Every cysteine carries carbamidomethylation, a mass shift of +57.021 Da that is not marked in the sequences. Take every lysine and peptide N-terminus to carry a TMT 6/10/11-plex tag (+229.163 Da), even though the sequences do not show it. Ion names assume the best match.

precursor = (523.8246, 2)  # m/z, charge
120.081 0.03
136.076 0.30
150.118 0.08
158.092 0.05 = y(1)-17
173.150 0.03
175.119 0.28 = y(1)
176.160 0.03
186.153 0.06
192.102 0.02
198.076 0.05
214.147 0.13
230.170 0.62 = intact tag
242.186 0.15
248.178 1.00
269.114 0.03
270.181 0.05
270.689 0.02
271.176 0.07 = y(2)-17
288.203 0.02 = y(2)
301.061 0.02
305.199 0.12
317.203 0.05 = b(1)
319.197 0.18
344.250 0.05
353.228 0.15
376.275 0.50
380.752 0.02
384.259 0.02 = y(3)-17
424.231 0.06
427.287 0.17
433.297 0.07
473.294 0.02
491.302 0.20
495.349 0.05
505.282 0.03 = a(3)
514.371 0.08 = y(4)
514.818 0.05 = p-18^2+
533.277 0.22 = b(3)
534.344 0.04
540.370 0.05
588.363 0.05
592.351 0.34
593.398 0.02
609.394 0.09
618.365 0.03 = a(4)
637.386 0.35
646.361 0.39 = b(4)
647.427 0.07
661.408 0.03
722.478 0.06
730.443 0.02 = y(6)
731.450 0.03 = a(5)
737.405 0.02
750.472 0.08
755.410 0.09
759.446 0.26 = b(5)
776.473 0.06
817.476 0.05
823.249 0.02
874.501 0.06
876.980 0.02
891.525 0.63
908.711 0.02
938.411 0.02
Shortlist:
* STDLILR (confidence 95%)
Formula: C43[13C]4H84N11[15N]O14 | Theoretical neutral mass: 1045.6334 Da | Explained intensity: 28% | Protein match: Vomeronasal type-1 receptor 2 (VN1R2, Q8NFZ6) | Organism: Homo sapiens | Precursor neutral mass: 1045.635 Da

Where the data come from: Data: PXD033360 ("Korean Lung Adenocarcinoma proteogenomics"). The analysed material came from Homo sapiens. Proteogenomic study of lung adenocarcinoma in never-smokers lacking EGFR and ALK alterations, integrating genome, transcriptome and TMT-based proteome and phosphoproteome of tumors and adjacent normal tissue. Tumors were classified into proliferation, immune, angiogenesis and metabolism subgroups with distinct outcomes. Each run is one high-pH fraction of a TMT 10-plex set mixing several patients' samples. Conditions of this sample: material: lung tissue; clinical group: never-smoker lung adenocarcinoma without EGFR or ALK alteration; extract: tryptic peptides, high-pH reversed-phase fraction, global proteome; fraction: 16. Proteolysis: trypsin. Mass spectrometer: Q Exactive. Fragmentation method: HCD.